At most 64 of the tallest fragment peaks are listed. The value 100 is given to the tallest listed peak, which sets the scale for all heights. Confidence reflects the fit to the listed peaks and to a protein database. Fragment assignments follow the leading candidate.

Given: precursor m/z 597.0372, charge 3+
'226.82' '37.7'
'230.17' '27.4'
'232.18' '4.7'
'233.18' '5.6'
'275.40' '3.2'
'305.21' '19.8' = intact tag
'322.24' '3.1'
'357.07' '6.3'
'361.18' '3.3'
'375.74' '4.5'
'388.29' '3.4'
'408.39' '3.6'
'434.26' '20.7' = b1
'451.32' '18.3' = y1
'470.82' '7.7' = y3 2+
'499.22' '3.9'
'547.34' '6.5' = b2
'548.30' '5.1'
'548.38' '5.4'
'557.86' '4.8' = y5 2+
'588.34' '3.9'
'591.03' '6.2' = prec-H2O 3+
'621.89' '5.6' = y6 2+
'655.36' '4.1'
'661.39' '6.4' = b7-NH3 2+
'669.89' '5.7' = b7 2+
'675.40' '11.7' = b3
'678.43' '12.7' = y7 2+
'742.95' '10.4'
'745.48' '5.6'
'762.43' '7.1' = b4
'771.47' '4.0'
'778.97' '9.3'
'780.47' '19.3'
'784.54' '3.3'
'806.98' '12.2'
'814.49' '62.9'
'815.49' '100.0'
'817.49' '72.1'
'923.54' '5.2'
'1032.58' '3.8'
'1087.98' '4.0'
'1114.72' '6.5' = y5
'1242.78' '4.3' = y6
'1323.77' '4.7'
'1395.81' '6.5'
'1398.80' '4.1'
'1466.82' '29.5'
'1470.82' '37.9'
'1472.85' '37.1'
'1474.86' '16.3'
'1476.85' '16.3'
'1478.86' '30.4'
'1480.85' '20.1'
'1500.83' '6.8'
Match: (tmtpro)-ELQSSGK(tmtpro)K(tmtpro), 0.99
Mods: a TMTpro tag on the N-terminus, a TMTpro tag on K7 and a TMTpro tag on K8 | Formula: C60[13C]21H140N14[15N]6O23 | Theoretical neutral mass: 1788.0927 Da | Error: -1.6 ppm | Share of listed intensity explained: 18% | Backbone bonds with an ion: 6 of 7 | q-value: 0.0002 | Protein match: Branched-chain amino acid transport system substrate-binding protein (livJ, Q6MGQ1) | Observed mass: 1788.090 Da | Stretches of unproven order: G6-K7

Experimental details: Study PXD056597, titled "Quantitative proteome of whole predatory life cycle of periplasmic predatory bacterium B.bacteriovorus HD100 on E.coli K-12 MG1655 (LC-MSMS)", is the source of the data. This sample is of Bdellovibrio bacteriovorus HD100 origin. Experimental condition: strain: HD100 and K-12 MG1655; material: cell pellet; genotype: wild type; medium: Ca/HEPES buffer. Digestion: trypsin. Measurements were performed with Orbitrap Fusion Lumos as the instrument.